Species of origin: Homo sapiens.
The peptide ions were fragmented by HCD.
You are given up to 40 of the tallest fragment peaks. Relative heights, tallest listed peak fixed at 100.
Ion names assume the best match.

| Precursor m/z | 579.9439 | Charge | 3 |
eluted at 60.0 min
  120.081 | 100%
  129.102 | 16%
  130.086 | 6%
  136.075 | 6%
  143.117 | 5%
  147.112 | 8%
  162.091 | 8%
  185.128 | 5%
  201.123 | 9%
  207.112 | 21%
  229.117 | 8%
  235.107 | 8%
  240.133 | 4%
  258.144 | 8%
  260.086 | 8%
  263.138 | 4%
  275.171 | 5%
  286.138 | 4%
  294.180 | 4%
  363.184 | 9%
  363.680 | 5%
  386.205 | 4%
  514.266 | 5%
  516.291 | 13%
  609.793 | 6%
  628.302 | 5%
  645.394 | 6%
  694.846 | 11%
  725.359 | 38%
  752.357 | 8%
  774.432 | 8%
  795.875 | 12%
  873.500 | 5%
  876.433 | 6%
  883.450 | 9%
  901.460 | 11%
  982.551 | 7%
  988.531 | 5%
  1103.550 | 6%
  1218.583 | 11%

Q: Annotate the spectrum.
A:
| m/z | ion |
|---|---|
| 147.112 | y1 +K |
| 275.171 | y2 +Q |
| 645.394 | y5 +KLE |
| 774.432 | y6 +E |
| 873.500 | y7 +V |
| 988.531 | y8 +D |
| 1103.550 | y9 +D |
| 1218.583 | y10 +D |
| 609.793 | y10 2+ |
| 694.846 | y12 2+ +GL |
| 752.357 | y13 2+ +D |
| 795.875 | y14 2+ +S |
| 235.107 | b2 +FS |
| 129.102 | y1-H2O |
| 130.086 | y1-NH3 |
| 258.144 | y2-NH3 |
| 386.205 | y3-H2O |
| 207.112 | a2 |
| 201.123 | int. LD-CO |
| 229.117 | int. LD |
| 260.086 | int. SDG |
| 286.138 | int. DGL |
| 120.081 | imm. F |

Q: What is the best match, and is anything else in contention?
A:
- FSDGLDDDVEKLEQK | 99%

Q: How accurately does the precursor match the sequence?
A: The theoretical m/z is 579.9441, which gives an error of -0.3 ppm.

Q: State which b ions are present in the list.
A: b2.

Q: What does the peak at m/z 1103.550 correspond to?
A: That's y9 at m/z 1103.550, in other words the last 9 residues (DDVEKLEQK), charge 1+.